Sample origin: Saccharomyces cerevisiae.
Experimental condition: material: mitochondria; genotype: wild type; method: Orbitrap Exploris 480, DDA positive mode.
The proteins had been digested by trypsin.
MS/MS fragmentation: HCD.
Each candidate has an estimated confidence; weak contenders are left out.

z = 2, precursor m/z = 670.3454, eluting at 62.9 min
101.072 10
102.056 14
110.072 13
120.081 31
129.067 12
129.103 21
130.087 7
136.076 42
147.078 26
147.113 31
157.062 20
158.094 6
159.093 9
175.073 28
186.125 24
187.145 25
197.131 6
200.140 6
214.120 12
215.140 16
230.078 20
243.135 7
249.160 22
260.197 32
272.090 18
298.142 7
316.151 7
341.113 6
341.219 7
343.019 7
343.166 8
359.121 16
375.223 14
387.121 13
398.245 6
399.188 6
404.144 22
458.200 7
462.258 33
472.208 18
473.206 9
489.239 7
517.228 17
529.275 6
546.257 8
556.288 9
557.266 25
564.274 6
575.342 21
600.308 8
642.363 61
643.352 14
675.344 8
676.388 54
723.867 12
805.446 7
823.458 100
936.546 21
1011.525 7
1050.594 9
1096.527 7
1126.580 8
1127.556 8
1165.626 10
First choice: SSDNLFTLSDLK 99%
Modifications: none
Matched intensity: 58%
Backbone bonds with an ion: 10 of 11
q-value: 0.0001
From protein: ATP-dependent RNA helicase SUV3, mitochondrial (SUV3, P32580)
Observed mass: 1338.676 Da
Residues whose order the peaks leave open: none
Peak labels: 120.081 -> imm(F); 129.103 -> y1-H2O; 130.087 -> y1-NH3; 147.078 -> a2; 147.113 -> y1; 157.062 -> b2-H2O; 175.073 -> b2; 187.145 -> TL-CO internal; 197.131 -> TL-H2O internal; 215.140 -> TL internal; 230.078 -> DN internal; 260.197 -> y2; 272.090 -> b3-H2O; 298.142 -> LSD-H2O internal; 316.151 -> LSD internal; 343.166 -> DNL internal; 375.223 -> y3; 387.121 -> b4-NH3; 404.144 -> b4; 462.258 -> y4; 517.228 -> b5; 575.342 -> y5; 676.388 -> y6; 805.446 -> y7-H2O; 823.458 -> y7; 936.546 -> y8; 1050.594 -> y9; 1165.626 -> y10